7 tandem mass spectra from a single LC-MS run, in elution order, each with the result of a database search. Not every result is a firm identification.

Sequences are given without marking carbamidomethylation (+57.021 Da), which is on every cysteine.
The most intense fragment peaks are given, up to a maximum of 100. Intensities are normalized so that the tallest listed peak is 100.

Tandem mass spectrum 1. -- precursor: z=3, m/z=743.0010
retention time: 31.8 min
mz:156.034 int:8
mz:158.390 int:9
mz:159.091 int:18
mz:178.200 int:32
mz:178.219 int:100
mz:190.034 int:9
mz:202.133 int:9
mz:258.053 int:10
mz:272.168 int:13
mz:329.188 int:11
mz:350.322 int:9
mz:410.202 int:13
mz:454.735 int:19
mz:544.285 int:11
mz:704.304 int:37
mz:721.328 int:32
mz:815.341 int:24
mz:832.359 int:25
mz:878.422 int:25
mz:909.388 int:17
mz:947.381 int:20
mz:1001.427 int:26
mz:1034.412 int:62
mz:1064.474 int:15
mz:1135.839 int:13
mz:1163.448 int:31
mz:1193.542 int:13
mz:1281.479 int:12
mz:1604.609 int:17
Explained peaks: 159.091 Imm-W | 272.168 y2 | 329.188 y3 | 410.202 b5 | 544.285 y5 | 704.304 y6 | 815.341 y7-NH3 | 832.359 y7 | 878.422 b10 | 909.388 y16^2+ | 947.381 y8 | 1001.427 y18^2+ | 1034.412 y9 | 1163.448 y10 | 1193.542 b12
Rank 1: AGPP[Oxidation]APKGDAWESDQCNTGPR (prob. 65%)

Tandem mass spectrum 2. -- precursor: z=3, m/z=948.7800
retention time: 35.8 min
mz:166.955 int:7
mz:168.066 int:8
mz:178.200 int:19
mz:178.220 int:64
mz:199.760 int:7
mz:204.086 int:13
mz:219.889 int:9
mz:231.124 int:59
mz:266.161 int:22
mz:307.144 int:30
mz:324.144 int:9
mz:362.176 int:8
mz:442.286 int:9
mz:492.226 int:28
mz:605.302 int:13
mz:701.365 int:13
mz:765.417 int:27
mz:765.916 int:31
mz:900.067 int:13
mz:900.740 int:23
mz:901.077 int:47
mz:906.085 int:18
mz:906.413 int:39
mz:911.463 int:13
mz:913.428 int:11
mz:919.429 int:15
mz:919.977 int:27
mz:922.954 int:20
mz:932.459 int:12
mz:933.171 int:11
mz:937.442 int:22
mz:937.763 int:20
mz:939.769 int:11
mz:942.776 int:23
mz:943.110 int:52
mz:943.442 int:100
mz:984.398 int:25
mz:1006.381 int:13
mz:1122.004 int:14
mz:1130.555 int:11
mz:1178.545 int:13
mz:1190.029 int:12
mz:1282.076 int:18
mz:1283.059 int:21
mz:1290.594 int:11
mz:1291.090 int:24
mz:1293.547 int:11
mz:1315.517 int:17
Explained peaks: 266.161 b2 | 307.144 y2 | 492.226 y4 | 605.302 y5 | 765.417 y13^2+ | 765.916 y13^2+ M+1 | 906.085 y22^3+ | 906.413 b14^2+ | 911.463 y16-NH3^2+ | 919.977 y16^2+ | 942.776 p-H2O^3+ | 943.110 p-NH3^3+ | 943.442 p-NH3^3+ M+1 | 1006.381 b7 | 1315.517 b10
Rank 1: KHWNECEPPDSRRPSEIVIGQCK, carrying a sodium ion in place of a proton (+21.982 Da) at an undetermined site (prob. 40%)

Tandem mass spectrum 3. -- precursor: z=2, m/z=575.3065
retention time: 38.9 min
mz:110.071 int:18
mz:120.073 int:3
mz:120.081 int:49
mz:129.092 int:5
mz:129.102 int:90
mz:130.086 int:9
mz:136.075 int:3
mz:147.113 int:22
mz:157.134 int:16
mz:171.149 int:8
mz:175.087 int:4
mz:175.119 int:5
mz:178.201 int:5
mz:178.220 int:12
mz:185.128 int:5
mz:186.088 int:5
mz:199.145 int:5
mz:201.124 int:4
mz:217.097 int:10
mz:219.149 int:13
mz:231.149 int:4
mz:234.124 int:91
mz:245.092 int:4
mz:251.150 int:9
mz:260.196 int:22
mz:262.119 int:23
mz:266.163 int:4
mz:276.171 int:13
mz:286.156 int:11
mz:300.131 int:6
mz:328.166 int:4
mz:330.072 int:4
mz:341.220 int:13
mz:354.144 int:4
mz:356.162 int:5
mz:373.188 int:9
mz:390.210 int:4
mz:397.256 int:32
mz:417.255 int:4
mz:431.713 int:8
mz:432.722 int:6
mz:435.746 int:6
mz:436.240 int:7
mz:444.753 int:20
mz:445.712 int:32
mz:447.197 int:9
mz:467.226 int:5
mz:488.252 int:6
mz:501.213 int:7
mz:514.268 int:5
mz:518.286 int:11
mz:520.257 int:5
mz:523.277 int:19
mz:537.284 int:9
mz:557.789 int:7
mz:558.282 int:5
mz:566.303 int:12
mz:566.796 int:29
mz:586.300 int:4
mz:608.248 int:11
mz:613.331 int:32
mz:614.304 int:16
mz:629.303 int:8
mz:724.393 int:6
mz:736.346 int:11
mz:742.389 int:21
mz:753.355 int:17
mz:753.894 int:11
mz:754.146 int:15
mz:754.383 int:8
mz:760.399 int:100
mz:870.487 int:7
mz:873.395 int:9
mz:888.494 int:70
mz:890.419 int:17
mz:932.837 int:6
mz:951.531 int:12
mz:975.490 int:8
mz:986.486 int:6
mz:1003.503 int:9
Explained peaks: 110.071 Imm-H | 120.081 Imm-F | 129.102 y1-H2O | 130.086 y1-NH3 | 147.113 y1 | 234.124 a2 | 245.092 b2-NH3 | 251.150 internal-HL | 260.196 y2 | 262.119 b2 | 276.171 internal-FK | 354.144 internal-TDH | 373.188 b3-NH3 | 390.210 b3 | 397.256 y3 | 435.746 y7-H2O^2+ | 436.240 y7-NH3^2+ | 444.753 y7^2+ | 445.712 b7^2+ | 467.226 internal-TDHL | 501.213 internal-FTDH | 518.286 y8^2+ | 520.257 b4-NH3 | 537.284 b4 | 566.303 p-H2O^2+ | 566.796 p-NH3^2+ | 613.331 y5 | 742.389 y6-H2O | 753.355 b6 | 760.399 y6 | 870.487 y7-H2O | 873.395 b7-NH3 | 888.494 y7 | 890.419 b7 | 1003.503 b8
Rank 1: NFKFTDHLK (prob. 99%)
Error: +0.5 ppm
Matched intensity: 71%
Bonds covered: 7 of 8
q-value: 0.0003
Stretches of unproven order: T5-D6

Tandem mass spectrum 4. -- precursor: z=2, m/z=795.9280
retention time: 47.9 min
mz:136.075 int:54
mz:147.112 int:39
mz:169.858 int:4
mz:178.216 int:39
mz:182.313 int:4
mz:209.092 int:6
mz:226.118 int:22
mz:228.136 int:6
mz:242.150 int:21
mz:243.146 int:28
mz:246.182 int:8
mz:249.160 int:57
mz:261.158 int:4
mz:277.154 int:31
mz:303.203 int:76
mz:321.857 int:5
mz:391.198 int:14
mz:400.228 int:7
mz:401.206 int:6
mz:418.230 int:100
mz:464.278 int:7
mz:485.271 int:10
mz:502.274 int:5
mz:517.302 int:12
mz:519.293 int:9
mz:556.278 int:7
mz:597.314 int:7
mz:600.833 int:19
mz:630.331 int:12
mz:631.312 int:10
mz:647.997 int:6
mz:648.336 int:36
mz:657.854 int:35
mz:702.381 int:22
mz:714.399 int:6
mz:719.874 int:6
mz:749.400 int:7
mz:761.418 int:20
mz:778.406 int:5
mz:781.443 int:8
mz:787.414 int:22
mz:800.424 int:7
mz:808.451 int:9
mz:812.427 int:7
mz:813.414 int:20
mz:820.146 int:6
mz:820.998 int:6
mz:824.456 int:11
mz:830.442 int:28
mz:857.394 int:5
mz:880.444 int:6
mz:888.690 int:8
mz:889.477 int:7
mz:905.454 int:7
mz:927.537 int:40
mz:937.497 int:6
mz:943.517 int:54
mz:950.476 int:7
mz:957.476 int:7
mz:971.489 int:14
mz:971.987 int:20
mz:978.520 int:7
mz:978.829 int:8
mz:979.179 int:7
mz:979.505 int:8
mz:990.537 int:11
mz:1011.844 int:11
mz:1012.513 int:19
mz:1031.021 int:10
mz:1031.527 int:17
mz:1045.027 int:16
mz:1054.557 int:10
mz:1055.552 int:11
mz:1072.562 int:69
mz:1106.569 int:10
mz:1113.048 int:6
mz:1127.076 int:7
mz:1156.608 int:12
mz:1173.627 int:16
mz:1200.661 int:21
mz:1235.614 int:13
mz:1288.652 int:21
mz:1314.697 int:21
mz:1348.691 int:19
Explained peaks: 136.075 Imm-Y | 147.112 y1 | 228.136 internal-LN | 242.150 internal-IQ | 243.146 internal-NK | 246.182 y2 | 249.160 a2 | 277.154 b2 | 303.203 y3 | 391.198 b3 | 401.206 y4-NH3 | 418.230 y4 | 485.271 internal-LNKE | 517.302 y5 | 519.293 b4 | 600.833 y11^2+ | 630.331 b5-H2O | 631.312 b5-NH3 | 648.336 b5 | 657.854 y12^2+ | 702.381 y7 | 714.399 y13^2+ | 761.418 b6 | 787.414 p-NH3^2+ | 813.414 y8-NH3 | 830.442 y8 | 889.477 b7 | 943.517 y9 | 1054.557 y10-H2O | 1055.552 y10-H2O M+1 | 1072.562 y10 | 1156.608 b10-NH3 | 1173.627 b10 | 1200.661 y11 | 1288.652 b11 | 1314.697 y12
Rank 1: YLNKEIQNAVN[Deamidated]GVK (prob. 99%)
Error: +0.1 ppm
Matched intensity: 66%
Bonds covered: 12 of 13
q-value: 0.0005
Stretches of unproven order: N8-A9

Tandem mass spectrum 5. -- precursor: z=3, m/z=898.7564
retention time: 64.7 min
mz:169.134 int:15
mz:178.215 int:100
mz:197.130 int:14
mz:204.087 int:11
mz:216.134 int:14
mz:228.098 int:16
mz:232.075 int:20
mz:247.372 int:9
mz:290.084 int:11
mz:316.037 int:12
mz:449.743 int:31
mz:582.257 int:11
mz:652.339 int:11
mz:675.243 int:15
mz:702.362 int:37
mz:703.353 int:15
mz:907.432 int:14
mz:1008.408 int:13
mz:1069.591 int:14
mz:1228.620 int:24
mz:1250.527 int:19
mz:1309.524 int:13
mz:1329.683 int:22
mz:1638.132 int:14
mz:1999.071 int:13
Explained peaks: 232.075 b2 | 449.743 y9^2+ | 675.243 b6 | 702.362 y7 | 1228.620 y12 | 1250.527 b11 | 1329.683 y13
Rank 1: ACEDAQKTCSVITCGIPVTNGTPGR selected as M+2 (prob. 90%)
Matched intensity: 34%
Bonds covered: 7 of 24
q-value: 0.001
Stretches of unproven order: A1-C2, E3-Q6, K7-V11, C14-I16, P17-V18, T19-R25

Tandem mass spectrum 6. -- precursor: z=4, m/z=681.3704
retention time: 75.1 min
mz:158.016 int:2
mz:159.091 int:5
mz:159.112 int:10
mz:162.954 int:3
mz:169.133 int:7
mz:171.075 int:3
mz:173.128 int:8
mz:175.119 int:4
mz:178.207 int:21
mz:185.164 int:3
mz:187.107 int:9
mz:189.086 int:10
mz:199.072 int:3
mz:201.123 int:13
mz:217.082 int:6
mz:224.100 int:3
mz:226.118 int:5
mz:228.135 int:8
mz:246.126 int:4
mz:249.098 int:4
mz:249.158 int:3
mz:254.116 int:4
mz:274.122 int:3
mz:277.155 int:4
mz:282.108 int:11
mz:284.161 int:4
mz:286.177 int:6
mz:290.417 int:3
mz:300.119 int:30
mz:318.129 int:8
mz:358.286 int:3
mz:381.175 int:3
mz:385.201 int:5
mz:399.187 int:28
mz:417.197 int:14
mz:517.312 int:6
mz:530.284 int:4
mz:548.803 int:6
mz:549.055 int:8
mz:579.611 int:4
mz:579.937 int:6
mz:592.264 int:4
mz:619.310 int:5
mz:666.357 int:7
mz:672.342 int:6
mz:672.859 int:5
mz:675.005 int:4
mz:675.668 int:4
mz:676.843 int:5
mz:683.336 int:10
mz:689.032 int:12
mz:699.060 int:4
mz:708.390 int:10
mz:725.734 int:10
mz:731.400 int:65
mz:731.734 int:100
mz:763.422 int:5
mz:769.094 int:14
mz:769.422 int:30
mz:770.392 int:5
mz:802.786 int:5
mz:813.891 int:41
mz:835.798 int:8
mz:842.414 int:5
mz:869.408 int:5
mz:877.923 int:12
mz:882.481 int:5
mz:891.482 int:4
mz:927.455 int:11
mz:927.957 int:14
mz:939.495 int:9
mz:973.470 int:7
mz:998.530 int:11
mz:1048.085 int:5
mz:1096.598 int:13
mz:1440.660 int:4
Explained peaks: 189.086 a2 | 199.072 b2-H2O | 217.082 b2 | 284.161 internal-PVS | 300.119 b3-H2O | 318.129 b3 | 385.201 y6^2+ | 399.187 b4-H2O | 417.197 b4 | 517.312 y4 | 530.284 b5 | 708.390 y12^2+ | 731.400 y19^3+ | 731.734 y19^3+ M+1 | 769.094 y20^3+ | 769.422 y20^3+ M+1 | 835.798 y22^3+ | 882.481 y7 | 939.495 y8 | 998.530 y17^2+ | 1096.598 y19^2+
Rank 1: DTTVIPVSKEHVTVYLGLHDVRDK selected as M+1 (prob. 90%)
Matched intensity: 51%
Bonds covered: 10 of 23
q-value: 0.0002
Stretches of unproven order: D1-T2, P6-V7, S8-V12, T13-L16, H19-D20, V21-K24

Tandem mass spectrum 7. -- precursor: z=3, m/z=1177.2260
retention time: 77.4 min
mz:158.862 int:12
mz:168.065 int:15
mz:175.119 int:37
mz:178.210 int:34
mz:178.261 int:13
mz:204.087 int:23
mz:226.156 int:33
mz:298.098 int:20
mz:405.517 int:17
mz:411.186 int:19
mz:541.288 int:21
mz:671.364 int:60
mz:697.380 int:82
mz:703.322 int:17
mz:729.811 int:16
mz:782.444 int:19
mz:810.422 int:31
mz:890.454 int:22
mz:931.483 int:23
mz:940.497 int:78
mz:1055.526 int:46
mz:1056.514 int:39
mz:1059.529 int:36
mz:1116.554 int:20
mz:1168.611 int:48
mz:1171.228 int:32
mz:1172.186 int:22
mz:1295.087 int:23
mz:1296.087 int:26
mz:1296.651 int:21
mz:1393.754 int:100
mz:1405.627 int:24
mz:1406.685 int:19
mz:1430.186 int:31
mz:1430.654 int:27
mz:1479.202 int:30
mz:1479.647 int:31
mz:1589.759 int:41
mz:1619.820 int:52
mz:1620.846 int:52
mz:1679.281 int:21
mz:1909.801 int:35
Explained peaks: 175.119 y1 | 226.156 internal-PK | 541.288 y4 | 671.364 b5 | 697.380 y12^2+ | 703.322 b11^2+ | 810.422 y14^2+ | 890.454 y15^2+ | 931.483 b7 | 940.497 y8 | 1055.526 y9 | 1059.529 b8 | 1116.554 b9 | 1168.611 y10 | 1171.228 p-NH3^3+ | 1295.087 b21^2+ | 1393.754 y12 | 1405.627 b11 | 1589.759 b13 | 1909.801 b15
Rank 1: NLRWTPYQGCEALCCPEPKLDSAQITQHR selected as M+1 (prob. 99%)
Matched intensity: 59%
Bonds covered: 14 of 28
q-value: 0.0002
Stretches of unproven order: N1-T5, P6-Y7, C10-E11, A12-L13, P16-E17, P18-K19, S22-I25, T26-H28

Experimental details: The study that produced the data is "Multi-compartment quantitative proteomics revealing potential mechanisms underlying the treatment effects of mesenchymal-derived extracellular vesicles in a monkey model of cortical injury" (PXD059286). The biological source of the sample is Macaca mulatta. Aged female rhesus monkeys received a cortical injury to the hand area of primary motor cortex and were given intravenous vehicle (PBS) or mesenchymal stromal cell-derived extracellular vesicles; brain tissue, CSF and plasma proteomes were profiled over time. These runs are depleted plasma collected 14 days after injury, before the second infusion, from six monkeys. Experimental condition: material: depleted plasma; health: cortical injury of primary motor cortex; time: 14 days after injury (before second infusion). The proteins were cleaved with trypsin. Measured on Orbitrap Fusion Lumos (HCD).